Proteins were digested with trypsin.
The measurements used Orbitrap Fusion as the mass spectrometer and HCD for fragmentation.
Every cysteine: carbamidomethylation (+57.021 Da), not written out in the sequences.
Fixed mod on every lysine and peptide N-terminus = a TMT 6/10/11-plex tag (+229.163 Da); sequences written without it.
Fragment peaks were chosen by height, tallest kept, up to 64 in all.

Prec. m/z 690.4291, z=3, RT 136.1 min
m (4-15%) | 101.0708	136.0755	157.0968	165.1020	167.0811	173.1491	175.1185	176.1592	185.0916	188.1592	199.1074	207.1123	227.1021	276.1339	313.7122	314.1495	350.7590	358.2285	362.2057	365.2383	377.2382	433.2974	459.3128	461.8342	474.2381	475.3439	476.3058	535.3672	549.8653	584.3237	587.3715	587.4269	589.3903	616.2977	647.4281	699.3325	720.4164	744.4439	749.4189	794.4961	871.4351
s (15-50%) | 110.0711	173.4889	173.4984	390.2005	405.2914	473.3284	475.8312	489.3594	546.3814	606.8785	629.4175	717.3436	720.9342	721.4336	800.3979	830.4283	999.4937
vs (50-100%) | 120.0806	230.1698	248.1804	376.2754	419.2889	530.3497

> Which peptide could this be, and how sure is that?
KLHLFDIDVPGK (99%)

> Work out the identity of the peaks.
y1 at 376.28, y2 at 433.30, y3 at 530.35, y4 at 629.42, y5 at 744.44, b1 at 587.43, b2^2+ at 350.76, b3^2+ at 419.29, b4^2+ at 475.83, b6^2+ at 606.88, b8^2+ at 720.93, Imm-H at 110.07, Imm-F at 120.08, tag ion at 230.17, b8^2+ isotope at 721.43
Likely co-fragmented peptide: AGPETDAQFQFTGIK, charge 3, m/z 690.04; its peaks: b2 at 358.23, y2 at 489.36, y3 at 546.38, b4 at 584.32, y4 at 647.43, y5 at 794.50, b6 at 800.40, b7 at 871.44, b8 at 999.49